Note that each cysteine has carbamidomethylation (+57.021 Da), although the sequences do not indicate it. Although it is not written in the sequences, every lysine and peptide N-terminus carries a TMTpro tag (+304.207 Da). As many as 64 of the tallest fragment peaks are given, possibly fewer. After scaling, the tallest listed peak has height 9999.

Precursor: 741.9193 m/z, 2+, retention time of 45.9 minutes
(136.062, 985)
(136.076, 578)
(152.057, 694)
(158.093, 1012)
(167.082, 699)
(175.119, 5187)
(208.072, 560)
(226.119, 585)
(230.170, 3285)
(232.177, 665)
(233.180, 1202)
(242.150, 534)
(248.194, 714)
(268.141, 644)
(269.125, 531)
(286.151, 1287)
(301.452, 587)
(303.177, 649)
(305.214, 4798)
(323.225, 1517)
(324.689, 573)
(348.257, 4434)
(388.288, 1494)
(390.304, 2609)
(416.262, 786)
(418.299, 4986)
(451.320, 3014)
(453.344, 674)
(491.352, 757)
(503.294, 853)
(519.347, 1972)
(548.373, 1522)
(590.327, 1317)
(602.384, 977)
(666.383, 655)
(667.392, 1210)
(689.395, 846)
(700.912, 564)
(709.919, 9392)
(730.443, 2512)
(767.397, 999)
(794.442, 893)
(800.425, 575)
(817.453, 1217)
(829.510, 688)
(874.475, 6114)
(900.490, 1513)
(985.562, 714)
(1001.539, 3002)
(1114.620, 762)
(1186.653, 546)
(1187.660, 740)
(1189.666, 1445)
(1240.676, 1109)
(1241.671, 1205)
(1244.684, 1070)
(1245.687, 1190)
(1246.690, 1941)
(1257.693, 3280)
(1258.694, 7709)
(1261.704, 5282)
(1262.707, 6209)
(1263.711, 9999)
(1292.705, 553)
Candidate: LTM(ox)QVSSLQR [0.99]
Modifications: oxidation on M3 | Theoretical neutral mass: 1481.8197 Da | Precursor error: +3.0 ppm | Bond coverage: 9 of 9 | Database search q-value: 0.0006 | Protein: Protein DEK (Dek, Q7TNV0) | Residues: 70-79 | Protein's organism: Mus musculus | Precursor neutral mass: 1481.824 Da | Order not shown by the fragments: none
Ions assigned: y(1)-NH3+ = 158.093 | y(1)+ = 175.119 | y(2)-NH3+ = 286.151 | y(2)+ = 303.177 | tag ion = 305.214 | a(1)+ = 390.304 | y(3)+ = 416.262 | b(1)+ = 418.299 | a(2)+ = 491.352 | y(4)+ = 503.294 | b(2)+ = 519.347 | y(5)+ = 590.327 | b(3)-CH4SO+ = 602.384 | b(3)+ = 666.383 | y(6)+ = 689.395 | precursor-CH4SO++ = 709.919 | b(4)-CH4SO+ = 730.443 | b(4)+ = 794.442 | y(7)-NH3+ = 800.425 | y(7)+ = 817.453 | b(5)-CH4SO+ = 829.510 | y(8)-CH4SO+ = 900.490 | y(9)-CH4SO+ = 1001.539

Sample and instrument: The specimen is from Mus musculus. Conditions of this sample: run type: fraction series; material: leukemia cells from xenograft; health: CRLF2-rearranged Ph-like B-cell acute lymphoblastic leukemia; treatment: ruxolitinib in vivo; extract: TiO2 phosphopeptide enrichment; mixed channels: ruxolitinib 0, 3, 7, 28, 56 days in two xenograft models; fraction: 6. Proteins were digested with trypsin. Precursors were fragmented using HCD; instrument: Q Exactive HF.